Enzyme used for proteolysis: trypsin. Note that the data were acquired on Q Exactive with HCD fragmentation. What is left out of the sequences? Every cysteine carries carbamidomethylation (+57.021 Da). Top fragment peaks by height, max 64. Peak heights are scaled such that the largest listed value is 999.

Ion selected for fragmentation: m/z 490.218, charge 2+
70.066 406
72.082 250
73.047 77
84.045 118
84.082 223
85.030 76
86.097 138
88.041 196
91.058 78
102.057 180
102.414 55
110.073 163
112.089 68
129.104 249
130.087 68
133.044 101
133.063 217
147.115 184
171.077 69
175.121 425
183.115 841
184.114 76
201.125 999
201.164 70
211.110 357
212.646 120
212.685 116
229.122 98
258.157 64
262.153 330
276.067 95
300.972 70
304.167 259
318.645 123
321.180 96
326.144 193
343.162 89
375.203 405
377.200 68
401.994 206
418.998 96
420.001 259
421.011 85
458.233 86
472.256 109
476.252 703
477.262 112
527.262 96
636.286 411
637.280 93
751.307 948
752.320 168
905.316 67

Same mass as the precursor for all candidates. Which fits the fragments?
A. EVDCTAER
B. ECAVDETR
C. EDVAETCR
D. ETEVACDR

A
The matched b and y ions number 8 for A, 1 for B, 3 for C and 1 for D.

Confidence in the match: very strong, 99%
Fragment ions:
imm(V)	72.082
imm(E-H2O)	84.045
imm(D)	88.041
a1	102.057
imm(R-NH3)	112.089
imm(C(cam))	133.044
y1	175.121
a2	201.125
b2-H2O	211.110
b2	229.122
int. DC	276.067
y2	304.167
y5^2	318.645
b3-H2O	326.144
y3	375.203
y4-H2O	458.233
y4	476.252
y5	636.286
y6	751.307